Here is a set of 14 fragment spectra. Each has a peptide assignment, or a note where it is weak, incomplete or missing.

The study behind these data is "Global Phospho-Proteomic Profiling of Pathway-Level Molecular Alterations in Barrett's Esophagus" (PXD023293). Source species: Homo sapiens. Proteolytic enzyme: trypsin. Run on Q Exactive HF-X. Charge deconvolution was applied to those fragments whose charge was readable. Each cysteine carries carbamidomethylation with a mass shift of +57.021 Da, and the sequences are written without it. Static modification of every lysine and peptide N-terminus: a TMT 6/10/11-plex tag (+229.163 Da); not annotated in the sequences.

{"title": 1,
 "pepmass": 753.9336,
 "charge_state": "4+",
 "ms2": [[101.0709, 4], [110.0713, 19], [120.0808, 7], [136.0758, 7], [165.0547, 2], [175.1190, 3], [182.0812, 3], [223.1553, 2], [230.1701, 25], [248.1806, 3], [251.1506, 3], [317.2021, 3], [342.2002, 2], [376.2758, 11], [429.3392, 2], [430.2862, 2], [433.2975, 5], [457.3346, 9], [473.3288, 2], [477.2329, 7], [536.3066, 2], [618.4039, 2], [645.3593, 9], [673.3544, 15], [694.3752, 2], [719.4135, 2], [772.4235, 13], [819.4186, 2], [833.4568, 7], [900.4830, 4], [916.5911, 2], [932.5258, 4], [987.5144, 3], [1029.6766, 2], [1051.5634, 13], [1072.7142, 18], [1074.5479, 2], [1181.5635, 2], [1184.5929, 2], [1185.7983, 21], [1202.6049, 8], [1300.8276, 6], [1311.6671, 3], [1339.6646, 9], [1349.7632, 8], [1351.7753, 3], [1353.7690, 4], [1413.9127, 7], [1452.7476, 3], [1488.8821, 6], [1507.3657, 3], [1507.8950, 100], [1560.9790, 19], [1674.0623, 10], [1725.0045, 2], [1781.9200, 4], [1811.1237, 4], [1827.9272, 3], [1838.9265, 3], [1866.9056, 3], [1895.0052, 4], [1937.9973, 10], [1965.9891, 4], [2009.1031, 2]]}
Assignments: 376.2758 [y1]; 618.4039 [y3]; 1072.7142 [y5]; 1185.7983 [y6]; 1300.8276 [y7]; 1413.9127 [y8]; 1560.9790 [y9]; 1674.0623 [y10]; 1811.1237 [y11]; 317.2021 [b1]; 477.2329 [b2]; 673.3544 [b4]; 772.4235 [b5]; 900.4830 [b6]; 987.5144 [b7]; 1074.5479 [b8]; 1202.6049 [b9]; 1339.6646 [b10]; 1452.7476 [b11]; 1827.9272 [b14]; 1184.5929 [b9-H2O]; 645.3593 [a4]; 1311.6671 [a10]; 223.1553 [int HL-CO]; 251.1506 [int HL]; 342.2002 [int LDL]; 101.0709 [immonium Q]; 110.0713 [immonium H]; 120.0808 [immonium F]; 230.1701 [cleaved tag]
Likeliest peptide: SCPVVQSSQHLFLDLPKLEK (0.99)
Calculated mass: 3011.7086 Da; Error: -1.1 ppm; From protein: Methionine--tRNA ligase, cytoplasmic (MARS1, P56192); Observed mass: 3011.705 Da

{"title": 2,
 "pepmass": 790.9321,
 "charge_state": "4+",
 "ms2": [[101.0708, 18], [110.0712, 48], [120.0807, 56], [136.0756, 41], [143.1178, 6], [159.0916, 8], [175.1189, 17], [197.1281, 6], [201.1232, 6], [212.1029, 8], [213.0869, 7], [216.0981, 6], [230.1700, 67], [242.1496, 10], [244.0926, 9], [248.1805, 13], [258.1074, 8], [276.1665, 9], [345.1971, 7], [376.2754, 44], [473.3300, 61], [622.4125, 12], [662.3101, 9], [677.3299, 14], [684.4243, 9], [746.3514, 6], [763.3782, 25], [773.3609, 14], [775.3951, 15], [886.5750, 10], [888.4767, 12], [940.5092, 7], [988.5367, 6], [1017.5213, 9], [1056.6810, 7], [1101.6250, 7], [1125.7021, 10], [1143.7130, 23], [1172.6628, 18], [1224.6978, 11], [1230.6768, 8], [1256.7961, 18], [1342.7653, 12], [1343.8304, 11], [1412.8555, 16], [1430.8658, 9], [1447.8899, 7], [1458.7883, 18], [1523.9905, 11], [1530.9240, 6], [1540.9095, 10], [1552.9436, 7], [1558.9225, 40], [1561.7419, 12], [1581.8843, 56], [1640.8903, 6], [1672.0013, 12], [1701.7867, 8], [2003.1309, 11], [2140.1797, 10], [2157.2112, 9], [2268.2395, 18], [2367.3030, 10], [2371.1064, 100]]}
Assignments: 175.1189 [y1]; 276.1665 [y2]; 662.3101 [y5]; 775.3951 [y6]; 888.4767 [y7]; 1017.5213 [y8]; 886.5750 [b4]; 1056.6810 [b6]; 1143.7130 [b7]; 1256.7961 [b8]; 1343.8304 [b9]; 1430.8658 [b10]; 1558.9225 [b11]; 1672.0013 [b12]; 1125.7021 [b7-H2O]; 1412.8555 [b10-H2O]; 1540.9095 [b11-H2O]; 1530.9240 [a11]; 101.0708 [immonium Q]; 230.1700 [cleaved tag]
Likeliest peptide: LAKDVASLSSQLQDTQELLQEETR (0.99)
Calculated mass: 3159.7029 Da; Error: -1.1 ppm; From protein: Myosin-11 (MYH11, P35749); Observed mass: 3159.699 Da

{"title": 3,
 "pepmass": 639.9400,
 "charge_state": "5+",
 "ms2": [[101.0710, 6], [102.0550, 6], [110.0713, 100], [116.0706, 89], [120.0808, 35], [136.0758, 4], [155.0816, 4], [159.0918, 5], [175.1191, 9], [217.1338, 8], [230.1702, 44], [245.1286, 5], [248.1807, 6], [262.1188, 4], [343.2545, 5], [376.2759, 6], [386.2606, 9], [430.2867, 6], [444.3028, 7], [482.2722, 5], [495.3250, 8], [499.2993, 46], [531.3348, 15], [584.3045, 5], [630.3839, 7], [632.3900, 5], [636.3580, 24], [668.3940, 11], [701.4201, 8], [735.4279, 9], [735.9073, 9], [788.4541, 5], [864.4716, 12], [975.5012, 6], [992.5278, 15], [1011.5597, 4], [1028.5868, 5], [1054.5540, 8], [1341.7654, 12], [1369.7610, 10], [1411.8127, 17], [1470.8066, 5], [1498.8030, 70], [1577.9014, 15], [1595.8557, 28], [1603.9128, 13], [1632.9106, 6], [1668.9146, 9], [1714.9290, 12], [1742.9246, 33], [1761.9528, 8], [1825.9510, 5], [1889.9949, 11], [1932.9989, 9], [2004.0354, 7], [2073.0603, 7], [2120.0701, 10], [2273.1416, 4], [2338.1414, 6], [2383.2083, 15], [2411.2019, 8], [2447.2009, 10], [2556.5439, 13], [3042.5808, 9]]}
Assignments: 175.1191 [y1]; 499.2993 [y4]; 636.3580 [y5]; 735.4279 [y6]; 864.4716 [y7]; 992.5278 [y8]; 430.2867 [b2]; 531.3348 [b3]; 668.3940 [b4]; 1028.5868 [b7]; 1369.7610 [b10]; 1498.8030 [b11]; 1595.8557 [b12]; 1742.9246 [b13]; 1889.9949 [b14]; 2004.0354 [b15]; 482.2722 [y4-NH3]; 975.5012 [y8-NH3]; 1011.5597 [b7-NH3]; 2073.0603 [b16-H2O]; 1341.7654 [a10]; 1470.8066 [a11]; 1714.9290 [a13]; 217.1338 [int PF-CO]; 245.1286 [int PF]; 262.1188 [int FN]; 101.0710 [immonium Q]; 102.0550 [immonium E]; 110.0713 [immonium H]; 120.0808 [immonium F]; 230.1702 [cleaved tag]
Likeliest peptide: SITHFGRPPFEPFFNSLQEVHPQVR (0.99)
Calculated mass: 3194.6617 Da; Error: +0.6 ppm; Observed mass: 3194.664 Da

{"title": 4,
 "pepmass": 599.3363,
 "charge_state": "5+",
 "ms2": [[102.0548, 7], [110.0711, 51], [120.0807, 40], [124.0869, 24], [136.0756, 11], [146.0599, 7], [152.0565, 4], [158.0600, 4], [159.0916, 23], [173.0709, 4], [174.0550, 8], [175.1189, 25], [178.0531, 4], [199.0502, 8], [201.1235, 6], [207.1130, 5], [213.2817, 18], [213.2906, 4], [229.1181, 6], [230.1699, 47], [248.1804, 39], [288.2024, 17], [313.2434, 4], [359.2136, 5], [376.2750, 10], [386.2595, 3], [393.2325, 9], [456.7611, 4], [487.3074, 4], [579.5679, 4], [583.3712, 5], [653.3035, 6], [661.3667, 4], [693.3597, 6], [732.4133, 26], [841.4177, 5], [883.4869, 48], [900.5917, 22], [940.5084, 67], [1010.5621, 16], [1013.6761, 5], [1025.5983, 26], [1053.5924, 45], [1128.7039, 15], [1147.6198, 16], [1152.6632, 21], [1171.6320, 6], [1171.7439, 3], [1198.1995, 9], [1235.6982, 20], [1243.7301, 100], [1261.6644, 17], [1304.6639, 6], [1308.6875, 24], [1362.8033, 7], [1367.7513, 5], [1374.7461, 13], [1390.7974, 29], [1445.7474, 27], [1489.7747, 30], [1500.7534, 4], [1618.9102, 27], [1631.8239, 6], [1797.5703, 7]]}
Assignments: 175.1189 [y1]; 653.3035 [y4]; 1010.5621 [y5]; 1147.6198 [y6]; 1261.6644 [y7]; 1374.7461 [y8]; 1489.7747 [y9]; 359.2136 [b1]; 900.5917 [b4]; 1013.6761 [b5]; 1128.7039 [b6]; 1243.7301 [b7]; 1390.7974 [b8]; 1618.9102 [b10]; 1362.8033 [a8]; 201.1235 [int LD-CO]; 229.1181 [int LD]; 102.0548 [immonium E]; 110.0711 [immonium H]; 120.0807 [immonium F]; 136.0756 [immonium Y]; 159.0916 [immonium W]; 230.1699 [cleaved tag]
Likeliest peptide: EIAKLDDFLDLNHKYWER (0.99)
Calculated mass: 2991.6427 Da; Error: +0.8 ppm; From protein: Ubiquitin-like domain-containing CTD phosphatase 1 (UBLCP1, Q8WVY7); Observed mass: 2991.645 Da

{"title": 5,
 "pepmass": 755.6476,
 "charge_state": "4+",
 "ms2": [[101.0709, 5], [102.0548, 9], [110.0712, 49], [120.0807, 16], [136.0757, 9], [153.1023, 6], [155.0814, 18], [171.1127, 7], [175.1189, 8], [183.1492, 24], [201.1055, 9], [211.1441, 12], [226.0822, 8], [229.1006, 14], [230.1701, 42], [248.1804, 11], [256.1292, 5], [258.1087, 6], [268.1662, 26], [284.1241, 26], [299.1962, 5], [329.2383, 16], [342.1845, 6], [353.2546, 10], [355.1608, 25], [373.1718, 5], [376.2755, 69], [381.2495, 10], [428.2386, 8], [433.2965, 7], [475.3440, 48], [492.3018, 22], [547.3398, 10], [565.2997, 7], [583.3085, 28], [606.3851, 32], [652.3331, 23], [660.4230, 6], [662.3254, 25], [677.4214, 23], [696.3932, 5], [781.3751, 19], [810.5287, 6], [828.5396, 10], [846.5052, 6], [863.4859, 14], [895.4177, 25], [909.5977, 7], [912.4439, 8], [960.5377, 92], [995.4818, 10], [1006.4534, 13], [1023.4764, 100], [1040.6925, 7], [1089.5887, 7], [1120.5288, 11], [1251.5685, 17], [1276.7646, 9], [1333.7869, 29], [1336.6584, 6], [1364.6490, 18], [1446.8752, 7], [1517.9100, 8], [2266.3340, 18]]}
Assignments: 376.2755 [y1]; 475.3440 [y2]; 606.3851 [y3]; 677.4214 [y4]; 863.4859 [y6]; 960.5377 [y7]; 329.2383 [b1]; 492.3018 [b2]; 652.3331 [b3]; 781.3751 [b4]; 895.4177 [b5]; 1023.4764 [b6]; 1120.5288 [b7]; 1251.5685 [b8]; 1364.6490 [b9]; 1006.4534 [b6-NH3]; 995.4818 [a6]; 1336.6584 [a9]; 155.0814 [int PG]; 171.1127 [int IG]; 183.1492 [int LP-CO]; 201.1055 [int PM-CO]; 211.1441 [int LP]; 229.1006 [int PM]; 258.1087 [int GEA]; 268.1662 [int PIG]; 284.1241 [int PGE]; 342.1845 [int PML]; 355.1608 [int PGEA]; 373.1718 [int GLSD]; 381.2495 [int LPIG]; 583.3085 [int PIGLSD]; 101.0709 [immonium Q]; 102.0548 [immonium E]; 136.0757 [immonium Y]; 230.1701 [cleaved tag]
Likeliest peptide: VYCENQPMLPIGLSDIPGEAMVK (0.99)
Calculated mass: 3018.5634 Da; Error: -0.7 ppm; From protein: Casein kinase II subunit beta (CSNK2B, P67870); Observed mass: 3018.561 Da

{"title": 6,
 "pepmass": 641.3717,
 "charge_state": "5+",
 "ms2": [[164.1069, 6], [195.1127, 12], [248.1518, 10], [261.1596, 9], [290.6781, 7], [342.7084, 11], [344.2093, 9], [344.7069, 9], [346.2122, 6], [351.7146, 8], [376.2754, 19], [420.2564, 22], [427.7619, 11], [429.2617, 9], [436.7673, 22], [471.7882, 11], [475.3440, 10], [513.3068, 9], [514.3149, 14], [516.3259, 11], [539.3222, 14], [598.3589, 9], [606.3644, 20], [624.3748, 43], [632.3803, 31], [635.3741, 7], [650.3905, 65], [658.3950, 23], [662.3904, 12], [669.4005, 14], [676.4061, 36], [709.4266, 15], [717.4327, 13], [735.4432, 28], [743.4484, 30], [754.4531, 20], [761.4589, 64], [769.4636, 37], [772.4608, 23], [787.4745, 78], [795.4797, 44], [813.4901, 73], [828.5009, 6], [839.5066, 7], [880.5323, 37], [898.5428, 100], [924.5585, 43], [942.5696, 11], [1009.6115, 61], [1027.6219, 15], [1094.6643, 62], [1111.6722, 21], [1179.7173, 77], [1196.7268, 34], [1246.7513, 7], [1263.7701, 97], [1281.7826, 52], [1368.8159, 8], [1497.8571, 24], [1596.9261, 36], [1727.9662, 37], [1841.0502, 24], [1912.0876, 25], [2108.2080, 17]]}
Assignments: 376.2754 [y1]; 475.3440 [y2]; 635.3741 [y3]; 1368.8159 [b8]; 1497.8571 [b9]; 1596.9261 [b10]; 1727.9662 [b11]; 1841.0502 [b12]; 1912.0876 [b13]; 2108.2080 [b15-H2O]
Likeliest peptide: IVGNKNFHEVMLALTVLETCVK (0.90)
Calculated mass: 3201.8226 Da; Error: -0.2 ppm; From protein: Target of Myb1 membrane trafficking protein (TOM1, O60784); Observed mass: 3201.822 Da

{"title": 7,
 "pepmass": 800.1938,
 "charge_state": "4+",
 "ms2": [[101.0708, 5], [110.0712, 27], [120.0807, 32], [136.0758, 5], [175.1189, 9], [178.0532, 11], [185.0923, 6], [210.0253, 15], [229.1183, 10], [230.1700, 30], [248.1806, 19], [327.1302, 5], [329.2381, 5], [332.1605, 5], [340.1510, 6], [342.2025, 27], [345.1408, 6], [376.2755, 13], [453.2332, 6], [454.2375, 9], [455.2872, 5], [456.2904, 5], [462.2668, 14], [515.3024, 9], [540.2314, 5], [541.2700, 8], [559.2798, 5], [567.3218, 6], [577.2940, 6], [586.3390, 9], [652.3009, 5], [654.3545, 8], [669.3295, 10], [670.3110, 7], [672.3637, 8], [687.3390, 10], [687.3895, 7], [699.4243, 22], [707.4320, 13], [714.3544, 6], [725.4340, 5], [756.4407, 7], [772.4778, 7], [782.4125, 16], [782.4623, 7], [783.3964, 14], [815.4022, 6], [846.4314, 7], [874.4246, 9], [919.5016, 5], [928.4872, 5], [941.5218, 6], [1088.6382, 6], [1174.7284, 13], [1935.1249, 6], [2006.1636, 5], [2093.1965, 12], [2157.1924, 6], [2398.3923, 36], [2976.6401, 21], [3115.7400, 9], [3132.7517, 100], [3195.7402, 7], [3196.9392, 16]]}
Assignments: 175.1189 [y1]; 462.2668 [y4]; 577.2940 [y5]; 714.3544 [y6]; 815.4022 [y7]; 928.4872 [y8]; 2157.1924 [b12]; 559.2798 [y5-H2O]; 1935.1249 [b10-CH4SO]; 2006.1636 [b11-CH4SO]; 2093.1965 [b12-CH4SO]; 110.0712 [immonium H]; 136.0758 [immonium Y]; 230.1700 [cleaved tag]
Likeliest peptide: KM[Oxidation]LEEIMKYEASILTHDSSIR (0.45) / KMLEEIM[Oxidation]KYEASILTHDSSIR (0.45)
From protein: Fibrinogen gamma chain (FGG, P02679); Observed mass: 3196.746 Da

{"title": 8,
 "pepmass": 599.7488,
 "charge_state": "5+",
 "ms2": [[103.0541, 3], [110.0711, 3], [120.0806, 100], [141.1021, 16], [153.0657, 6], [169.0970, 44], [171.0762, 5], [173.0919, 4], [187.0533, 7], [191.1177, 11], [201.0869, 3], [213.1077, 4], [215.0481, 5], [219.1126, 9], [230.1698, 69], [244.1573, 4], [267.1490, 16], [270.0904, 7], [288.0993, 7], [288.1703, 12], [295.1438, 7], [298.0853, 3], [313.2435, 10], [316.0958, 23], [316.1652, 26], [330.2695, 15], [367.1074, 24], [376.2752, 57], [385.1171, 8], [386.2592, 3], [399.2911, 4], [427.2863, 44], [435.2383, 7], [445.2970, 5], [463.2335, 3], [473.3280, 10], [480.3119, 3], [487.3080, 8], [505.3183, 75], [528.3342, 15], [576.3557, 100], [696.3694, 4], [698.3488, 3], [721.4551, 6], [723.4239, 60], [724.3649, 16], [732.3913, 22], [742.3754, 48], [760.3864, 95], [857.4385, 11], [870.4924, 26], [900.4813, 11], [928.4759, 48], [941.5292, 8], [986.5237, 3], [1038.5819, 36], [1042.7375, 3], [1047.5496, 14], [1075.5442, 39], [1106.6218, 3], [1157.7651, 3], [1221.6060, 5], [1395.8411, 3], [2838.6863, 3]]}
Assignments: 376.2752 [y1]; 473.3280 [y2]; 1042.7375 [y5]; 1157.7651 [y6]; 120.0806 [immonium F]; 230.1698 [cleaved tag]
Likeliest peptide: FSM[Oxidation]PGFKGEGPEVDVKLPK (0.60)
Observed mass: 2993.708 Da

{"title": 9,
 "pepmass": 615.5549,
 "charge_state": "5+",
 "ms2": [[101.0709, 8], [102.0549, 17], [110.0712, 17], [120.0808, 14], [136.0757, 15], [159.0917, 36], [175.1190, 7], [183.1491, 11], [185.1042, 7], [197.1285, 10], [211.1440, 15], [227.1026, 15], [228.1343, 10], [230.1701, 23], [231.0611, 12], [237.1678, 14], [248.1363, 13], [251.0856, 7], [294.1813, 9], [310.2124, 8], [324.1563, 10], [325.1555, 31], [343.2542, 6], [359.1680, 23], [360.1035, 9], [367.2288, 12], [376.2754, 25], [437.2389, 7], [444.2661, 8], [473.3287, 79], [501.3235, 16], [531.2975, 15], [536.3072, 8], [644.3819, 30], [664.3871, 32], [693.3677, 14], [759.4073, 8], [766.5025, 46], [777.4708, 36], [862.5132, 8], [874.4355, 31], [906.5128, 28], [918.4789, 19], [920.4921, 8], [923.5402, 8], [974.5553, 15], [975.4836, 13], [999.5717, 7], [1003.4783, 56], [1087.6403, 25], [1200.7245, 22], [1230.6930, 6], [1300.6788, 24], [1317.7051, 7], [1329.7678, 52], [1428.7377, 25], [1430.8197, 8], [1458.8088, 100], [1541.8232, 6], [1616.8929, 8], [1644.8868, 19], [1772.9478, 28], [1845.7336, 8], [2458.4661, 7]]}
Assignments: 376.2754 [y1]; 473.3287 [y2]; 237.1678 [y2++]; 766.5025 [y5]; 974.5553 [b4]; 1087.6403 [b5]; 1200.7245 [b6]; 1329.7678 [b7]; 1458.8088 [b8]; 1644.8868 [b9]; 1772.9478 [b10]; 1430.8197 [a8]; 1616.8929 [a9]; 294.1813 [int VPP]; 310.2124 [int PLV]; 324.1563 [int PEP]; 437.2389 [int PEPL]; 536.3072 [int PEPLV]; 101.0709 [immonium Q]; 102.0549 [immonium E]; 159.0917 [immonium W]; 230.1701 [cleaved tag]
Likeliest peptide: EKEELIEEWQPEPLVPPVPK (0.99)
Calculated mass: 3072.7356 Da; Error: +0.8 ppm; From protein: Serine palmitoyltransferase 1 (SPTLC1, O15269); Observed mass: 3072.738 Da

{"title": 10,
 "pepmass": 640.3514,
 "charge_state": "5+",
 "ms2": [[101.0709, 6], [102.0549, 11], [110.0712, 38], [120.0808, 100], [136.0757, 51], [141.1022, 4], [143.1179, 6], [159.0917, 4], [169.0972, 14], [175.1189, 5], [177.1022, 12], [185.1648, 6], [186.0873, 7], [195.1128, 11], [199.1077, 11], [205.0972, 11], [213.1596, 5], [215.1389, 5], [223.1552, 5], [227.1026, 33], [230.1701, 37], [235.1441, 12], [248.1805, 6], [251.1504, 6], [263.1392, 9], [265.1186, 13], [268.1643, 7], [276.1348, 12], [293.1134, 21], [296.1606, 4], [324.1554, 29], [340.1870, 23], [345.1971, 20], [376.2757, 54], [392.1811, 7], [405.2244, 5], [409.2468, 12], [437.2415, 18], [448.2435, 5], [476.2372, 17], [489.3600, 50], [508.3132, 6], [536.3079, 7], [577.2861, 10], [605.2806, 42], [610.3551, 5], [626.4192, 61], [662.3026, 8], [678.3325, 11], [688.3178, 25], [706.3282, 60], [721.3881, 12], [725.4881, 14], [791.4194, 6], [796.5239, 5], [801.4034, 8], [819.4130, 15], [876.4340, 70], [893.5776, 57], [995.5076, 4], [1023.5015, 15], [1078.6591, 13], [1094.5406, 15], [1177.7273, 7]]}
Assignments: 376.2757 [y1]; 489.3600 [y2]; 626.4192 [y3]; 725.4881 [y4]; 796.5239 [y5]; 893.5776 [y6]; 1078.6591 [y8]; 1177.7273 [y9]; 345.1971 [b1]; 476.2372 [b2]; 605.2806 [b3]; 706.3282 [b4]; 819.4130 [b5]; 876.4340 [b6]; 1023.5015 [b7]; 1094.5406 [b8]; 688.3178 [b4-H2O]; 801.4034 [b5-H2O]; 448.2435 [a2]; 577.2861 [a3]; 678.3325 [a4]; 791.4194 [a5]; 995.5076 [a7]; 141.1022 [int PA-CO]; 169.0972 [int PA]; 177.1022 [int GF-CO]; 185.1648 [int LV-CO]; 186.0873 [int GQ]; 195.1128 [int PP]; 199.1077 [int PE-CO]; 205.0972 [int GF]; 213.1596 [int LV]; 215.1389 [int TI]; 223.1552 [int HL-CO]; 227.1026 [int PE]; 235.1441 [int VY-CO]; 251.1504 [int HL]; 263.1392 [int VY]; 265.1186 [int YE-CO]; 268.1643 [int PAV]; 276.1348 [int GFA]; 293.1134 [int YE]; 324.1554 [int PPE]; 340.1870 [int PEL]; 392.1811 [int VYE]; 405.2244 [int PAVH]; 437.2415 [int PPEL]; 536.3079 [int PPELV]; 101.0709 [immonium Q]; 102.0549 [immonium E]; 110.0712 [immonium H]; 120.0808 [immonium F]; 136.0757 [immonium Y]; 230.1701 [cleaved tag]
Likeliest peptide: DMETIGFAVYEVPPELVGQPAVHLK (0.99)
Calculated mass: 3196.7248 Da; Error: -1.3 ppm; From protein: Calpain-1 catalytic subunit (CAPN1, P07384); Observed mass: 3196.721 Da

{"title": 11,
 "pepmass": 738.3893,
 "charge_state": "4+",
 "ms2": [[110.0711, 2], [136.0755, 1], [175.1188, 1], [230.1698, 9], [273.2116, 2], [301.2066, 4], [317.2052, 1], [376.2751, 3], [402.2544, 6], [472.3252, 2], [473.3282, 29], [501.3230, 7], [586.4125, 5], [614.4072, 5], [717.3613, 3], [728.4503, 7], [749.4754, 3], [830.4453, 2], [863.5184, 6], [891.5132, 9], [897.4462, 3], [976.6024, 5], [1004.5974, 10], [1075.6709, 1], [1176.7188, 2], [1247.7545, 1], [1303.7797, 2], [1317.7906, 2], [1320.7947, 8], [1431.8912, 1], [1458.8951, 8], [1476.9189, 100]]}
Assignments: 175.1188 [y1]; 897.4462 [y7]; 317.2052 [b1]; 717.3613 [b5]; 830.4453 [b6]; 110.0711 [immonium H]; 136.0755 [immonium Y]; 230.1698 [cleaved tag]
Likeliest peptide: SSSPELVTHLKWDDPYYDIAR (0.90)
Calculated mass: 2949.5278 Da; Error: +0.1 ppm; From protein: Rho GTPase-activating protein 1 (ARHGAP1, Q07960); Observed mass: 2949.528 Da

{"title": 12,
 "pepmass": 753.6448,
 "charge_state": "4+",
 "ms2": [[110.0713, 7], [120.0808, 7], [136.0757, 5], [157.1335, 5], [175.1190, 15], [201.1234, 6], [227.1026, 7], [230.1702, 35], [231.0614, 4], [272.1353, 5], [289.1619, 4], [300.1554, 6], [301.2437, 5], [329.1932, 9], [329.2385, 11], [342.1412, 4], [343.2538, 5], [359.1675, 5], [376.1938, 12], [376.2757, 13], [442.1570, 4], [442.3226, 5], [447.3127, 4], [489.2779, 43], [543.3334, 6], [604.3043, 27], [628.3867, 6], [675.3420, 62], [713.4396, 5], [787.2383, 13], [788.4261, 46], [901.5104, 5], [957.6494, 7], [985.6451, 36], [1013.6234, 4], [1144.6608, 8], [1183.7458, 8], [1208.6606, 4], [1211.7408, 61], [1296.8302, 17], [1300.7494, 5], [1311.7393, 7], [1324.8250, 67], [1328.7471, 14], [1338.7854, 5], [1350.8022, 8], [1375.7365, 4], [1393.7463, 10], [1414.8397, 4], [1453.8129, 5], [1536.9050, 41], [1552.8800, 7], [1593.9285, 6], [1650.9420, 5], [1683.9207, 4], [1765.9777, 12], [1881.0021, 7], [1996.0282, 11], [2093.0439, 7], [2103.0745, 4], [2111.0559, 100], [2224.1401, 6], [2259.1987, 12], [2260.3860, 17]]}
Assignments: 175.1190 [y1]; 289.1619 [y2]; 376.1938 [y3]; 489.2779 [y4]; 604.3043 [y5]; 675.3420 [y6]; 788.4261 [y7]; 901.5104 [y8]; 329.2385 [b1]; 442.3226 [b2]; 628.3867 [b4]; 985.6451 [b5]; 1211.7408 [b7]; 1324.8250 [b8]; 1536.9050 [b10]; 1593.9285 [b11]; 1650.9420 [b12]; 1765.9777 [b13]; 1881.0021 [b14]; 1996.0282 [b15]; 2111.0559 [b16]; 2224.1401 [b17]; 272.1353 [y2-NH3]; 359.1675 [y3-NH3]; 2093.0439 [b16-H2O]; 301.2437 [a1]; 957.6494 [a5]; 1183.7458 [a7]; 1296.8302 [a8]; 201.1234 [int IS]; 227.1026 [int PE]; 231.0614 [int DD]; 300.1554 [int LGE]; 442.1570 [int PDGGD]; 230.1702 [cleaved tag]
Likeliest peptide: VLGEKPELPDGGDDDDIIADISNR (0.99)
Calculated mass: 3010.5501 Da; Error: +0.0 ppm; From protein: Scinderin (SCIN, Q9Y6U3); Observed mass: 3010.550 Da

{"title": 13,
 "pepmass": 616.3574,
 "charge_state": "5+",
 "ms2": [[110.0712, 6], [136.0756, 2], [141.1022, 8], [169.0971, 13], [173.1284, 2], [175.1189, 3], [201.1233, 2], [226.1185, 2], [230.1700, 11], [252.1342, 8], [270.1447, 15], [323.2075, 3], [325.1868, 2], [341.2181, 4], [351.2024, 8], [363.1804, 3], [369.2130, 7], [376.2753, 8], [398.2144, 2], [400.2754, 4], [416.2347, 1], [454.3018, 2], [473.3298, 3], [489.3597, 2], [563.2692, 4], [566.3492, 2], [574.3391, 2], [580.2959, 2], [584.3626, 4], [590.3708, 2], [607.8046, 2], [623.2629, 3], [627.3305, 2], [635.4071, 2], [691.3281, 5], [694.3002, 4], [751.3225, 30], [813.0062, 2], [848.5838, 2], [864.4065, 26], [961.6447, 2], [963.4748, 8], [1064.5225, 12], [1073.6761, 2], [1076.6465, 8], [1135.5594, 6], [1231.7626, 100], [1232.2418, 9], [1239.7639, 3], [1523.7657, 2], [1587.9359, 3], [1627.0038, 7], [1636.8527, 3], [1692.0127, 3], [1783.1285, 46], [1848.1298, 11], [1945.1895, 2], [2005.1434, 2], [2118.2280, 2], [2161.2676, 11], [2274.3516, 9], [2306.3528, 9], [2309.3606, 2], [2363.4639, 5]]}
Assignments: 376.2753 [y1]; 961.6447 [y4]; 1587.9359 [y10]; 1945.1895 [y11]; 2161.2676 [y13]; 2274.3516 [y14]; 416.2347 [b2]; 563.2692 [b3]; 691.3281 [b4]; 627.3305 [b4-CH4SO]; 230.1700 [cleaved tag]
Likeliest peptide: EGM[Oxidation]QLISEKPETEAVVKEK (0.90)
Calculated mass: 3076.7501 Da; Error: +0.2 ppm; From protein: Spectrin beta chain, non-erythrocytic 1 (SPTBN1, Q01082); Observed mass: 3076.751 Da

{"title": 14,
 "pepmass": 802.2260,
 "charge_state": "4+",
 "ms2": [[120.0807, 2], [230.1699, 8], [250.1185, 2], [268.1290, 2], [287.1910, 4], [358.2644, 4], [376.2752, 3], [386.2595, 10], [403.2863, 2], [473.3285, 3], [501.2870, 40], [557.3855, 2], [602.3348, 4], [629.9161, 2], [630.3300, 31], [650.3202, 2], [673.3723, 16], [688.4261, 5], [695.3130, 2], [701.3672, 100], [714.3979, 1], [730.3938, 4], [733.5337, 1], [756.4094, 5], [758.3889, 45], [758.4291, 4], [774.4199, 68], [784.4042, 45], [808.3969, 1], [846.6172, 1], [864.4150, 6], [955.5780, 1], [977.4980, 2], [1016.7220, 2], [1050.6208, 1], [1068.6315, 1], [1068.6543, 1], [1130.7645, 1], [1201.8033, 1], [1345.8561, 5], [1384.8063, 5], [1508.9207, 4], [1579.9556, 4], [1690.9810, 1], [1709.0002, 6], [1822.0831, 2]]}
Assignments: 376.2752 [y1]; 733.5337 [y2]; 846.6172 [y3]; 1016.7220 [y5]; 1130.7645 [y6]; 1201.8033 [y7]; 629.9161 [y8++]; 1345.8561 [y9]; 1508.9207 [y10]; 1579.9556 [y11]; 1709.0002 [y12]; 1822.0831 [y13]; 557.3855 [b3]; 688.4261 [b4]; 1384.8063 [b11]; 358.2644 [y1-H2O]; 1690.9810 [y12-H2O]; 1068.6315 [b8-H2O]; 230.1699 [cleaved tag]
Likeliest peptide: IITMLPTSINAIEAYSGANGILKK (0.90)
Calculated mass: 3204.8764 Da; Error: -0.5 ppm; From protein: 3-hydroxyisobutyrate dehydrogenase, mitochondrial (HIBADH, P31937); Observed mass: 3204.875 Da